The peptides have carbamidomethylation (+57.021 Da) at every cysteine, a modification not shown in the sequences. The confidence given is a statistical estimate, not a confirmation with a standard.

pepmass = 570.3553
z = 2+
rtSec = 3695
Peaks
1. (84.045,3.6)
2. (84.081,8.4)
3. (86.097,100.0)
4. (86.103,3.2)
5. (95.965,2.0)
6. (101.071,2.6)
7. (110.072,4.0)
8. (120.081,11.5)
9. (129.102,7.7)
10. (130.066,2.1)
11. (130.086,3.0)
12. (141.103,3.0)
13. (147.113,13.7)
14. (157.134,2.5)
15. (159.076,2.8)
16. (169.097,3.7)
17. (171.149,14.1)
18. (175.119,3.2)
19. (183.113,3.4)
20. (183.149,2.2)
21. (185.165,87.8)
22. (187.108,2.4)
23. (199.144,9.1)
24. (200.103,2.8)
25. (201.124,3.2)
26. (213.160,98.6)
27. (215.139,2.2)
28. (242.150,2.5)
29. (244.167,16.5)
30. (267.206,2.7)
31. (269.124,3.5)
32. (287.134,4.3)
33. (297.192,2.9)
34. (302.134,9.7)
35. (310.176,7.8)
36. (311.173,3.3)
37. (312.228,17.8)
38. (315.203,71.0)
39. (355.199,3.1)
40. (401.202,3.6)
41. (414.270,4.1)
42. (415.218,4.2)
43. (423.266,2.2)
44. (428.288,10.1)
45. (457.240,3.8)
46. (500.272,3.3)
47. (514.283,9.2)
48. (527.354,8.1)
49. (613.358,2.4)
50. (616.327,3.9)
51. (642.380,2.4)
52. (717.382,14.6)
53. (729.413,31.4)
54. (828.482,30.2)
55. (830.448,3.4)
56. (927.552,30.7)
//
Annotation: y1 147.11; y3 315.20; y4 428.29; y5 527.35; y6 642.38; y7 729.41; y8 828.48; y9 927.55; b2 213.16; b3 312.23; b6 613.36; y1-H2O 129.10; y1-NH3 130.09; y2-NH3 201.12; y3-H2O 297.19; a2 185.17; PA-CO internal 141.10; PA internal 169.10; VV-CO internal 171.15; VS internal 187.11; VV internal 199.14; VSD internal 302.13; VVSD internal 401.20; SDVL internal 415.22; K-NH3 immonium 84.08; L/I immonium 86.10
Peptide: VLVVSDVLPAK [0.99]
Modified residues: none | Elemental formula: C53H94N12O15 | Calculated monoisotopic mass: 1138.6962 Da | Mass error: -0.1 ppm | Matched intensity: 81% | Bond coverage: 8 of 10 | Precursor neutral mass: 1138.696 Da | Order not fixed by the main ion series: V1-L2, P9-A10

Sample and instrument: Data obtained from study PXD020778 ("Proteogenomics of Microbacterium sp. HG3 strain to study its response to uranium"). organism=Microbacterium sp. Experimental condition: strain: HG3. Proteolysis was carried out with trypsin. Source instrument: Q Exactive HF.